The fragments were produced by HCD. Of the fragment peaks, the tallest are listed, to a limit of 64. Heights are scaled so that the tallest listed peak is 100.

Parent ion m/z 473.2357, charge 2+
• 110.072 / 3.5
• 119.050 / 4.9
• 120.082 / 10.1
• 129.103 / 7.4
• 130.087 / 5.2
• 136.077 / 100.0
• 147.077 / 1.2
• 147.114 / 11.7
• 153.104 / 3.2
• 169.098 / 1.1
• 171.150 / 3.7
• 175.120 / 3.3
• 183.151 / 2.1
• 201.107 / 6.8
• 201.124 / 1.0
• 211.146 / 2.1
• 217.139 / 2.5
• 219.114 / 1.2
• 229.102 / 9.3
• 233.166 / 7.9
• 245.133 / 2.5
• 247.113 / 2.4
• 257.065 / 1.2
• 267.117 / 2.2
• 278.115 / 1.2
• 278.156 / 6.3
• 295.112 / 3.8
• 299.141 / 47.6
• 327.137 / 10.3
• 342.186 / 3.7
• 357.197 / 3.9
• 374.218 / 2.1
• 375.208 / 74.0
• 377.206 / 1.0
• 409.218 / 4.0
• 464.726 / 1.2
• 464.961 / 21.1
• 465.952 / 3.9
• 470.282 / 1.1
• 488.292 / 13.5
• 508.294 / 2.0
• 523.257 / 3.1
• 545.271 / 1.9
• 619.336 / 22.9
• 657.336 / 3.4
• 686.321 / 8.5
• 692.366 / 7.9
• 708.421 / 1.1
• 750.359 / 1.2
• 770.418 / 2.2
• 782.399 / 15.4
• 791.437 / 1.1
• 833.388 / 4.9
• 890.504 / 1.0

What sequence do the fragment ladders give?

The neutral mass is 944.457 Da for the 2+ precursor at m/z 473.2357.

In the y series, reading runs from the C-terminus and begins at water plus a proton (19.018):
y1 147.114: +128.096 = K
y2 278.156: +131.042 = M
y3 375.208: +97.052 = P
y4 488.292: +113.084 = L/I
y5 619.336: +131.044 = M
y6 782.399: +163.063 = Y
Delta mass, final y ion to intact peptide (MH+): 163.07 = Y

The peptide in the match is YYMLPMK, at 944.450 Da by calculation. The steps do not tell L from I, so the letters chosen there are not shown by the ladders.

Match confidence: confident
Labelled peaks:
* 129.103 = y1-18
* 130.087 = y1-17
* 136.077 = Imm-Y
* 147.114 = y1
* 183.151 = LP-28 internal
* 201.107 = PM-28 internal
* 211.146 = LP internal
* 217.139 = ML-28 internal
* 229.102 = PM internal
* 245.133 = ML internal
* 267.117 = YM-28 internal
* 278.156 = y2
* 295.112 = YM internal
* 299.141 = a2
* 327.137 = b2
* 342.186 = MLP internal
* 357.197 = y3-18
* 375.208 = y3
* 464.726 = precursor-17^2
* 470.282 = y4-18
* 488.292 = y4
* 619.336 = y5
* 782.399 = y6